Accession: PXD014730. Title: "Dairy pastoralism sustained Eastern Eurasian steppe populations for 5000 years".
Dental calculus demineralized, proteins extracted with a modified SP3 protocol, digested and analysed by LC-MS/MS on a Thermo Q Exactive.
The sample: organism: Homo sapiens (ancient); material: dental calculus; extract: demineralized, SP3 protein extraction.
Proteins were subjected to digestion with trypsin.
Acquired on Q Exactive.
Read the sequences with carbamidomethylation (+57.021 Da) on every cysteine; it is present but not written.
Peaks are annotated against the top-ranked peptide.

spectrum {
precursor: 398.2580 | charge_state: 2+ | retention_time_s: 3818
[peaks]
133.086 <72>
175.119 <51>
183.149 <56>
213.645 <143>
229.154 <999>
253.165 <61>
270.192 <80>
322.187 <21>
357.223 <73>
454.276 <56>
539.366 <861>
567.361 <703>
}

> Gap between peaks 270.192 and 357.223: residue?
gap=87.031; residue=serine (S); residue mass=87.032

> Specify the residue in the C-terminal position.
L/I (leucine or isoleucine).

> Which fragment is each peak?
ion	m/z
y2+	229.15
a5+	539.37
b5+	567.36
b2+	270.19
b3+	357.22
b2-NH3+	253.17
b4+	454.28

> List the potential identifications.
#1 LRSPLPL | highly likely